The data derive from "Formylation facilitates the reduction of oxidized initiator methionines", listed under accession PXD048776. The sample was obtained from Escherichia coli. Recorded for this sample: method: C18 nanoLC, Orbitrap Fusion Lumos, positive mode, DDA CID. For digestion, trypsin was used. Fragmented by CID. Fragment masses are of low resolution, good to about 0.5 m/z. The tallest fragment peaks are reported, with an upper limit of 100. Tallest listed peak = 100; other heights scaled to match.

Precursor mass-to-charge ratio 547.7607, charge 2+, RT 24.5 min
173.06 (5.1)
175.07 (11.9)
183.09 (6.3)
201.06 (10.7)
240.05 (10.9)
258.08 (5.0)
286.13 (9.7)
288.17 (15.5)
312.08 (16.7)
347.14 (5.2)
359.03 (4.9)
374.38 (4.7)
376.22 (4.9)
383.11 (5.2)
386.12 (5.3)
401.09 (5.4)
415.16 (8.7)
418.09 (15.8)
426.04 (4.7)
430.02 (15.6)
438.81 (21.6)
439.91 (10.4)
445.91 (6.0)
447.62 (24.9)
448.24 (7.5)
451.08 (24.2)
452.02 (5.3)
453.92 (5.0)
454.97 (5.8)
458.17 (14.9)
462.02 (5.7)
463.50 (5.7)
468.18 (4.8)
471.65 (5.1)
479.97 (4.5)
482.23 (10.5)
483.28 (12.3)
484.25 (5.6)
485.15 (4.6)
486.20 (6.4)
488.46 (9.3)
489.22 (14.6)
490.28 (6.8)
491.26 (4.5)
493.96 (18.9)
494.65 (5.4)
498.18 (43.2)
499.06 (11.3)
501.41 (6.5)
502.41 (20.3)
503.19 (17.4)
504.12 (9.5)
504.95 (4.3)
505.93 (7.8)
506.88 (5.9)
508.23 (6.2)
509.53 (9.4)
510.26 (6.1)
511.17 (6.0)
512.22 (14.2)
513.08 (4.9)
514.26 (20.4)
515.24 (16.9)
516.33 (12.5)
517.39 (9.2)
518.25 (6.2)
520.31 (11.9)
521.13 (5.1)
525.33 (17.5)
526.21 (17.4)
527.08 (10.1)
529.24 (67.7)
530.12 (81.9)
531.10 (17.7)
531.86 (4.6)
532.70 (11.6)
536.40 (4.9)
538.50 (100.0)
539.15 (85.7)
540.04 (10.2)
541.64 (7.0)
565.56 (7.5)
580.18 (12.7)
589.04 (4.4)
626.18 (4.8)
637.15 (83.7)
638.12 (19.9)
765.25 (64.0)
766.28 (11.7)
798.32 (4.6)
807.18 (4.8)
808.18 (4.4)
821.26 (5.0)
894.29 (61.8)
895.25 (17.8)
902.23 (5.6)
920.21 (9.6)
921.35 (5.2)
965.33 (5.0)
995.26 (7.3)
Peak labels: 175.07 y1 | 288.17 y2 | 451.08 y3 | 580.18 y4 | 637.15 y5 | 765.25 y6 | 894.29 y7 | 447.62 y7++ | 995.26 y8 | 201.06 b2 | 458.17 b4 | 807.18 b7 | 920.21 b8 | 183.09 b2-H2O | 312.08 b3-H2O | 626.18 b6-H2O | 902.23 b8-H2O | 173.06 a2 | 498.18 y8++ or b5-NH3 | 538.50 precursor-H2O++ | 452.02 y3 iso1 | 638.12 y5 iso1 | 766.28 y6 iso1 | 895.25 y7 iso1 | 921.35 b8 iso1
Candidate: VTEQGEM[Dioxidation]IR
Estimated confidence: strong, 90%
Modified residues: dioxidation on M7 | Molecular formula: C43H75N13O18S | Error: -0.5 ppm | Matched intensity: 40% | Cleavages seen: 8 of 8 | Source protein: Phosphoenolpyruvate carboxylase (ppc, Q8X743) | Position in protein: 610-618 | Taxon: Escherichia coli | Observed mass: 1093.507 Da | Order not fixed by the main ion series: none